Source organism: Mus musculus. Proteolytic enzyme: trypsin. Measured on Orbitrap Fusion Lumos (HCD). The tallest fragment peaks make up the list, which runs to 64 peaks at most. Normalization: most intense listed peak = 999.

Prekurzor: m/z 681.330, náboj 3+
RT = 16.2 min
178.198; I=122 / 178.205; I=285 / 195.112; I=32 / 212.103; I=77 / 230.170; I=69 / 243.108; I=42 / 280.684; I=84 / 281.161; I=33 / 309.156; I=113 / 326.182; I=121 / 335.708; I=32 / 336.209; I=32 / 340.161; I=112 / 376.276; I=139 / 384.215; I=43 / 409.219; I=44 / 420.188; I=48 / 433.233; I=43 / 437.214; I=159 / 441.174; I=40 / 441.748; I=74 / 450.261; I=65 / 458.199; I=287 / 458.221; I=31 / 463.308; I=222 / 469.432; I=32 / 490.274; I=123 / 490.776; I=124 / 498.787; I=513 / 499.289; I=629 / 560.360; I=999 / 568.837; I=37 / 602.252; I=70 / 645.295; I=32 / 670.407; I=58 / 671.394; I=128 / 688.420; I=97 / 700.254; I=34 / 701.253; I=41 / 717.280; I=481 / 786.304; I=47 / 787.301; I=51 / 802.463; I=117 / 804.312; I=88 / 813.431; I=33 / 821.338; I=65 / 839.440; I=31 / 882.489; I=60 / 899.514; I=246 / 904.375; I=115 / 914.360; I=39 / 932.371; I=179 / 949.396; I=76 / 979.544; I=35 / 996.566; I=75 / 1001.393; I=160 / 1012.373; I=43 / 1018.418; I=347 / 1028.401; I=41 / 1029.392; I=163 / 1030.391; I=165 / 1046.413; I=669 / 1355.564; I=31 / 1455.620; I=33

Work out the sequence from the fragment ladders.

Given a precursor m/z of 681.330 and a charge of 3+, the neutral mass equals 2040.968 Da.

Stepping through the y ions from the C-terminus, beginning from water plus a proton (19.018):
y1 376.276: +357.258 = K(+229.16)
y2 463.308: +87.032 = S
y3 560.360: +97.052 = P
y4 688.420: +128.060 = Q
y5 802.463: +114.043 = N
y6 899.514: +97.051 = P
y7 996.566: +97.052 = P
Delta mass, final y ion to intact peptide (MH+): 1045.41 = unidentified residues

b series, read from the N-terminus, beginning at a proton (1.007):
b ion 458.199: +457.192 = unidentified residues
b ion 602.252: +144.053 = a mass that would fit G + S
b ion 717.280: +115.028 = D
b ion 804.312: +87.032 = S
b ion 932.371: +128.059 = Q
b ion 1046.413: +114.042 = N

So far the sequence reads (457.192 Da)(144.053 Da)DSQNPPNQPSK(tmt), with masses in place of the unread parts.

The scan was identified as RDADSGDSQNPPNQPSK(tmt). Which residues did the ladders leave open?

457.192 = RDAD (calculated 457.192)
144.053 = SG (calculated 144.053)
Peptide mass: 2040.966 Da (calculated).

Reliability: confident
Ions assigned: y1 = 376.276 | y2 = 463.308 | y3 = 560.360 | y3 2+ = 280.684 | y4 = 688.420 | y5 = 802.463 | y6 = 899.514 | y6 2+ = 450.261 | y7 = 996.566 | y7 2+ = 498.787 | b4 = 458.199 | b6 = 602.252 | b7 = 717.280 | b8 = 804.312 | b9 = 932.371 | b10 = 1046.413 | y4-H2O = 670.407 | y4-NH3 = 671.394 | y4-H2O 2+ = 335.708 | y6-NH3 = 882.489 | y6-NH3 2+ = 441.748 | y7-NH3 = 979.544 | y7-NH3 2+ = 490.274 | b4-NH3 = 441.174 | b7-NH3 = 700.254 | b8-H2O = 786.304 | b9-H2O = 914.360 | b10-H2O = 1028.401 | b10-NH3 = 1029.392 | a9 = 904.375 | a10 = 1018.418 | PP internal = 195.112 | NP internal = 212.103 | QN internal = 243.108 | NPP internal = 309.156 | QNP internal = 340.161 | QNPP internal = 437.214 | cleaved tag = 230.170 | y7-NH3 2+ iso1 = 490.776 | y7 2+ iso1 = 499.289 | b10-NH3 iso1 = 1030.391